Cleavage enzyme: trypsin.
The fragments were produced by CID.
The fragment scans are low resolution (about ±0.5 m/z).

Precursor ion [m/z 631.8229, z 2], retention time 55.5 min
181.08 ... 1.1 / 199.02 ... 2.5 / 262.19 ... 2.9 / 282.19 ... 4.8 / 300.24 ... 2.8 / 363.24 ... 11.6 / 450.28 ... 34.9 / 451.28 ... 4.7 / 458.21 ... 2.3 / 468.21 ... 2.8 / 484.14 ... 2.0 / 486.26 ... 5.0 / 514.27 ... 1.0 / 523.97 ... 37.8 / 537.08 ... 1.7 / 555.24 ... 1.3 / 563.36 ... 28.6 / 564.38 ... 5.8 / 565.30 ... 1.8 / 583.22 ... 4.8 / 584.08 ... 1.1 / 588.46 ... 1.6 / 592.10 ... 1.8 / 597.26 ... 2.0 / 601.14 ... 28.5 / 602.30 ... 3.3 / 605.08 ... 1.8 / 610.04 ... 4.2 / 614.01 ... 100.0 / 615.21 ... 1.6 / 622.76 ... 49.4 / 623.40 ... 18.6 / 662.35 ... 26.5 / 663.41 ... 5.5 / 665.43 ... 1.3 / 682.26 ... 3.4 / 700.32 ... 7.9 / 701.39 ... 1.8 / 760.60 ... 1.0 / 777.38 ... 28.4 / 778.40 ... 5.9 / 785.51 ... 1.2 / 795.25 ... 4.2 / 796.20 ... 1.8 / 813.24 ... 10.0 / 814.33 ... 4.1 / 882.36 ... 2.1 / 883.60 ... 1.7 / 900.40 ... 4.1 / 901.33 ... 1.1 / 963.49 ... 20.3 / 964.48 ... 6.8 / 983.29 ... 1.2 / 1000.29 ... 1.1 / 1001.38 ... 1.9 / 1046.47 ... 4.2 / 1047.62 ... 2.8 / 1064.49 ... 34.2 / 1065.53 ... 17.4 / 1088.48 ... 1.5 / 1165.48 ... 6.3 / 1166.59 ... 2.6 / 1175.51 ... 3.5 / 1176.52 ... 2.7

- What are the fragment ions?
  [(199.02, "b2"), (262.19, "y2"), (300.24, "b3"), (363.24, "y3"), (450.28, "y4"), (451.28, "y4 iso1"), (458.21, "a4"), (468.21, "b4-H2O"), (486.26, "b4"), (523.97, "y9-H2O(2+)"), (563.36, "y5"), (564.38, "y5 iso1"), (601.14, "b5"), (602.30, "b5 iso1"), (622.76, "parent-H2O(2+)"), (662.35, "y6"), (663.41, "y6 iso1"), (682.26, "b6-H2O"), (700.32, "b6"), (701.39, "b6 iso1"), (777.38, "y7"), (778.40, "y7 iso1"), (795.25, "b7-H2O"), (796.20, "b7-H2O iso1"), (813.24, "b7"), (814.33, "b7 iso1"), (882.36, "b8-H2O"), (900.40, "b8"), (901.33, "b8 iso1"), (963.49, "y8"), (964.48, "y8 iso1"), (1046.47, "y9-H2O"), (1064.49, "y9"), (1065.53, "y9 iso1"), (1165.48, "y10"), (1166.59, "y10 iso1")]

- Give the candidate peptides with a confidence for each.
  PTTWDVLSTSR
Est. probability: 99%